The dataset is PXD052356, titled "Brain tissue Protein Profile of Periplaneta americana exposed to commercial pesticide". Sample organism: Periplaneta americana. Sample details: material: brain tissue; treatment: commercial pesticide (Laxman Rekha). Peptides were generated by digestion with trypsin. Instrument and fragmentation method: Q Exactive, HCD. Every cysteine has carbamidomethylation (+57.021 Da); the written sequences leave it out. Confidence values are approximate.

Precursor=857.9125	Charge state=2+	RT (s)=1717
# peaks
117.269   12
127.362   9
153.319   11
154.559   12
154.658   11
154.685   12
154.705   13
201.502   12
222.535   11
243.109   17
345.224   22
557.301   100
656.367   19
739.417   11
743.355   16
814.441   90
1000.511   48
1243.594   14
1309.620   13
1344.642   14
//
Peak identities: y3 at 345.224, y5 at 557.301, y6 at 656.367, y8 at 814.441, y9 at 1000.511, y11 at 1243.594, y12 at 1344.642, b2 at 243.109
Top hit: NQQTNEWGTVPDVAR
Probability: 99%
Monoisotopic mass: 1713.8071 Da
Precursor mass error: +2.0 ppm
Matched intensity: 69%
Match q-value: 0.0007
Measured neutral mass: 1713.810 Da
Residues whose order the peaks leave open: N1-Q2, N5-E6, G8-T9, P11-D12, V13-R15